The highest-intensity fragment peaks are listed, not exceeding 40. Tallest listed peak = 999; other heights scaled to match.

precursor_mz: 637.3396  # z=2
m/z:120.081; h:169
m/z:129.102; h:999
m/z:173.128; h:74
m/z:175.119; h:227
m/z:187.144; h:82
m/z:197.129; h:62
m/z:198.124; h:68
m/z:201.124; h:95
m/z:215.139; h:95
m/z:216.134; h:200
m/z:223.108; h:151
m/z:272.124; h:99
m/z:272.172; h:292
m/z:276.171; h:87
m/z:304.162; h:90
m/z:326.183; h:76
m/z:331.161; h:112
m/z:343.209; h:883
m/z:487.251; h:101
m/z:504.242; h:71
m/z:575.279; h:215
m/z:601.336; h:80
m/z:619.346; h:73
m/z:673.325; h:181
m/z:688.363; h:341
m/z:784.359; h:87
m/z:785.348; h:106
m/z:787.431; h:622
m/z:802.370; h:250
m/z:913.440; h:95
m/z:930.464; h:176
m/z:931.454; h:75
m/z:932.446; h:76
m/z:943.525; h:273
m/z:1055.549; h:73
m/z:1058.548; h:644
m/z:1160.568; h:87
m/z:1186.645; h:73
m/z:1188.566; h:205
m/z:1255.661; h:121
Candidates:
1. SKDGVVLAAEER [very high, 99%]
Chemical formula: C53H92N16O20 | Monoisotopic mass: 1272.6674 Da | Mass error: -2.1 ppm | Neutral mass: 1272.665 Da | Order not fixed by the main ion series: G4-V5, A9-E10
Ion assignments:
y10	1058.548
y7	787.431
y6	688.363
y9	943.525
y1	175.119
y5	575.279
b2	216.134
b3	331.161
b5	487.251
internal DGV	272.124
y2	304.162
y11	1186.645
y4	504.242
b2-18	198.124

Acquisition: Sample source (organism): Candidatus Nitrosocaldus cavascurensis. Recorded for this sample: material: cell membrane fraction; medium: freshwater medium with 1 mM ammonium chloride and 1 mM pyruvate; setting: bioreactor batch culture at 68 °C, pH 7.0; extract: n-dodecyl-beta-D-maltoside solubilized membrane proteins, blue-native PAGE gel bands. For digestion, trypsin was used. Which instrument? Q Exactive HF. Where isotope peaks gave a fragment's charge, it was converted to its singly charged m/z.